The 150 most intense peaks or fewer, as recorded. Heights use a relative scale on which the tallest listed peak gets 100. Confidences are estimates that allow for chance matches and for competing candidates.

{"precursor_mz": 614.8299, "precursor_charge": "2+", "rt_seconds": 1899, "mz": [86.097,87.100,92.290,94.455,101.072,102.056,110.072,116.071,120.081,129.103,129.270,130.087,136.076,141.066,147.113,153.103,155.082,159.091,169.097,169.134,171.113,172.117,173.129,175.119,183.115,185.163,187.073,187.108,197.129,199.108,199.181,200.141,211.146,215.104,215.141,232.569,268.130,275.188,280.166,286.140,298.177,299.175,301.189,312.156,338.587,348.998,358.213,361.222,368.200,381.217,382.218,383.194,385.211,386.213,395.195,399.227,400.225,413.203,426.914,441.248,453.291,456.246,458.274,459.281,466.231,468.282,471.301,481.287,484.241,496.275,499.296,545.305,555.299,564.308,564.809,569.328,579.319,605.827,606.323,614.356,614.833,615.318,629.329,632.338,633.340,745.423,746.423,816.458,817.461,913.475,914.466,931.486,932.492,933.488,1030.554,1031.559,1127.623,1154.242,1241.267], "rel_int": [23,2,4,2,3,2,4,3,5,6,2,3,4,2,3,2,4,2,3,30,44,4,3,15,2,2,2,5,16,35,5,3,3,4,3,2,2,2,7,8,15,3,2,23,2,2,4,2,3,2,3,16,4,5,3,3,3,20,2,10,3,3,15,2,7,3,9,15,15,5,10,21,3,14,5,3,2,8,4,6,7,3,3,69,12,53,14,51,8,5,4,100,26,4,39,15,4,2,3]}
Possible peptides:
1) TPVDALSSPSVR (confident, 99%)
Mods: none | Theoretical neutral mass: 1227.6459 Da | Matched intensity: 82% | Precursor neutral mass: 1227.645 Da | Order not fixed by the main ion series: S10-V11
Identified fragments:
86.097  immonium L/I
87.100  immonium L/I isotope
169.097  internal SV-H2O
169.134  internal PV-CO
171.113  a2
172.117  a2 isotope
175.119  y1
187.073  internal DA
187.108  internal SV
197.129  internal PV
199.108  b2
215.104  internal VD
280.166  b3-H2O
286.140  internal VDA
298.177  b3
312.156  internal PVD
361.222  y3
383.194  internal PVDA
385.211  a4
395.195  b4-H2O
399.227  internal VDAL
400.225  y8-NH3^2+
413.203  b4
441.248  y4-NH3
456.246  a5
458.274  y4
459.281  y4 isotope
466.231  b5-H2O
484.241  b5
496.275  internal PVDAL
545.305  y5
555.299  y11-H2O^2+
564.308  y11^2+
564.809  y11^2+ isotope
579.319  b6-H2O
605.827  p-H2O^2+
614.833  p^2+
632.338  y6
633.340  y6 isotope
745.423  y7
746.423  y7 isotope
816.458  y8
817.461  y8 isotope
913.475  y9-H2O
914.466  y9-NH3
931.486  y9
932.492  y9 isotope
933.488  y9 2nd isotope
1030.554  y10
1031.559  y10 isotope

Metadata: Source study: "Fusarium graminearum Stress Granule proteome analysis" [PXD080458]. Derived from Fusarium graminearum. Experimental condition: extract: stress granule-enriched fraction. Digestion was done with trypsin. The data come from Q Exactive.